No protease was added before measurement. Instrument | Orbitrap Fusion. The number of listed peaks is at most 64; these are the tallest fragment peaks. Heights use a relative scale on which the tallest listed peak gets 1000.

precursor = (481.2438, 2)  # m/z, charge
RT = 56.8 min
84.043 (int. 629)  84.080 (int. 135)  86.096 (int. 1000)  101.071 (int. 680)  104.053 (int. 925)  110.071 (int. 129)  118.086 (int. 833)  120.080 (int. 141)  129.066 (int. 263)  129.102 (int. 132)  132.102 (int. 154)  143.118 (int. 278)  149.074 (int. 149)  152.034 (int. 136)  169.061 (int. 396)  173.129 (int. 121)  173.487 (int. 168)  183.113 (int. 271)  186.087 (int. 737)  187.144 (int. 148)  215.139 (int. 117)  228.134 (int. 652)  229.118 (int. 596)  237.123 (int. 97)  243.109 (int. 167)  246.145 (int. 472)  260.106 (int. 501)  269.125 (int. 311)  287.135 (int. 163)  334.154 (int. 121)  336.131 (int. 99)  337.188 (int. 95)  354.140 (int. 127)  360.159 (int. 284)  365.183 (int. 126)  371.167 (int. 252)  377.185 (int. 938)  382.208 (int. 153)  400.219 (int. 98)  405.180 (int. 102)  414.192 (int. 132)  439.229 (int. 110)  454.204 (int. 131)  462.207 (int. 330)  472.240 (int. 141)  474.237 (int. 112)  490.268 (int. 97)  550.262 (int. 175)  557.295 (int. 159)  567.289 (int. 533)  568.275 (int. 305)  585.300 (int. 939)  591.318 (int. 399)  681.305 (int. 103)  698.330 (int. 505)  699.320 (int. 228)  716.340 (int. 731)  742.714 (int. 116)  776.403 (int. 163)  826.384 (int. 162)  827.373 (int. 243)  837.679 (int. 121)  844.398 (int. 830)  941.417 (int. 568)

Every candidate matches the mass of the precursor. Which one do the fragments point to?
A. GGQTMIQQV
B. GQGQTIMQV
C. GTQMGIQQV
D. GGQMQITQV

Option B. Count the b and y ions that match: 5 for A, 12 for B, 5 for C and 5 for D.

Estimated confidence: 0.98
Peak identities: 118.09 [y(1)+] | 246.15 [y(2)+] | 377.19 [y(3)+] | 490.27 [y(4)+] | 591.32 [y(5)+] | 776.40 [y(7)+] | 186.09 [b(2)+] | 243.11 [b(3)+] | 371.17 [b(4)+] | 585.30 [b(6)+] | 716.34 [b(7)+] | 844.40 [b(8)+] | 228.13 [y(2)-H2O+] | 229.12 [y(2)-NH3+] | 360.16 [y(3)-NH3+] | 169.06 [b(2)-NH3+] | 354.14 [b(4)-NH3+] | 454.20 [b(5)-H2O+] | 567.29 [b(6)-H2O+] | 568.28 [b(6)-NH3+] | 698.33 [b(7)-H2O+] | 699.32 [b(7)-NH3+] | 826.38 [b(8)-H2O+] | 827.37 [b(8)-NH3+] | 472.24 [p-H2O++] | 187.14 [internal-TI-CO] | 215.14 [internal-TI] | 260.11 [internal-MQ] | 269.13 [internal-GQT-H2O] | 287.14 [internal-GQT] | 400.22 [internal-GQTI] | 474.24 [internal-QTIM] | 86.10 [imm L/I] | 101.07 [imm Q] | 104.05 [imm M]